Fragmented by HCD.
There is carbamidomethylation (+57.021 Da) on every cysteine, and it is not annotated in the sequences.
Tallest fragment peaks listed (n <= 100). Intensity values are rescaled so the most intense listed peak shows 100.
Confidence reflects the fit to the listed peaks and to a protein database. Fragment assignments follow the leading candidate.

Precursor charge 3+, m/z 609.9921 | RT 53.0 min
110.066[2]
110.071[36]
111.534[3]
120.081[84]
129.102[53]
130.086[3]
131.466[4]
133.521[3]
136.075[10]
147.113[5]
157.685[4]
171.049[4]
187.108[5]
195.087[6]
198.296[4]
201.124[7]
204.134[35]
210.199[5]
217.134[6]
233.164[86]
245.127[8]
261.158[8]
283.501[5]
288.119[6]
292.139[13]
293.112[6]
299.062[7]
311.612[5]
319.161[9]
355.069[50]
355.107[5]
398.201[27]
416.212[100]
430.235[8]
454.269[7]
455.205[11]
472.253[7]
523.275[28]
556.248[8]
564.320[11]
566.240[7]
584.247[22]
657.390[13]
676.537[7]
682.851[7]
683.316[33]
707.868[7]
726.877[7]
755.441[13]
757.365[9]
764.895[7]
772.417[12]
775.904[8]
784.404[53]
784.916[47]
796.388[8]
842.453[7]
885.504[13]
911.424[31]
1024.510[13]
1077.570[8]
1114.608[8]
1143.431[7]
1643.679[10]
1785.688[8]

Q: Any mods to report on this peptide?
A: Yes, it carries deamidation on N14.

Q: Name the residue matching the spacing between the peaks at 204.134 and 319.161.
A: Gap 115.027: asparagine (N) with deamidation, residue mass 115.027.

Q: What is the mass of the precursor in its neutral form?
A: 1826.954 Da, found by subtracting 1.00728 from the m/z and multiplying the difference by 3.

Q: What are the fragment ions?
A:
y1 +K	147.113
y2 +G	204.134
y3 +N[+0.9840]	319.161
y4 +P	416.212
y6 +LK	657.390
y7 +D	772.417
y8 +L	885.504
y14 2+	784.404
y14 3+	523.275
b2 +FL	261.158
y1-H2O	129.102
y1-NH3	130.086
y2-NH3	187.108
y4-H2O	398.201
y13-H2O 2+	726.877
y14-NH3 2+	775.904
a2	233.164
GH internal	195.087
PGH internal	292.139
YE internal	293.112
PGHY internal	455.205
PGHYE internal	584.247
PGHYEV internal	683.316
imm. H	110.071
imm. F	120.081
imm. Y	136.075

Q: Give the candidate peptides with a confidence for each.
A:
1. FLPGHYEVLDLKPN[+0.9840]GK | 99%